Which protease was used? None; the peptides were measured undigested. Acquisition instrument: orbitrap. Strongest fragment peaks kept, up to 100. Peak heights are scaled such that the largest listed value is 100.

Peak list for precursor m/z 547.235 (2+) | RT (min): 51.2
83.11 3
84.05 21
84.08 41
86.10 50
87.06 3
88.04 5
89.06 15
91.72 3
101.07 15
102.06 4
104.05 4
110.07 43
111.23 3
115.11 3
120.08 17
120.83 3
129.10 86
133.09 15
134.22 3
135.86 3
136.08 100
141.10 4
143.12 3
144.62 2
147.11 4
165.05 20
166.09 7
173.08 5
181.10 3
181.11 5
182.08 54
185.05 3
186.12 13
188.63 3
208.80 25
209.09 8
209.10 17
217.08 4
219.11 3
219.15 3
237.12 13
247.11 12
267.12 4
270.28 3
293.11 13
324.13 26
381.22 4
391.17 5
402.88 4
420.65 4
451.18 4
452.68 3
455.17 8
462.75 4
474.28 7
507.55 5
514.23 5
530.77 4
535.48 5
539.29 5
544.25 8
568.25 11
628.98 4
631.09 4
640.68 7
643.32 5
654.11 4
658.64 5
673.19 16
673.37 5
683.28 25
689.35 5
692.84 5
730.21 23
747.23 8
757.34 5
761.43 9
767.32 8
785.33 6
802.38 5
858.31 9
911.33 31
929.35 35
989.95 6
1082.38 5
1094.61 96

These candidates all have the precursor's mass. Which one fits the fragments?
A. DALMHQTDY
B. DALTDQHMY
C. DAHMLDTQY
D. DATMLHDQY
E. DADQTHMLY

Best fit: C

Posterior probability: 95%
Peak labels:
- 84.05: immonium Q-NH3
- 86.10: immonium L/I
- 88.04: a1
- 101.07: immonium Q
- 104.05: immonium M
- 110.07: immonium H
- 136.08: immonium Y
- 182.08: y1
- 293.11: y2-NH3
- 324.13: b3
- 455.17: b4
- 568.25: b5
- 683.28: b6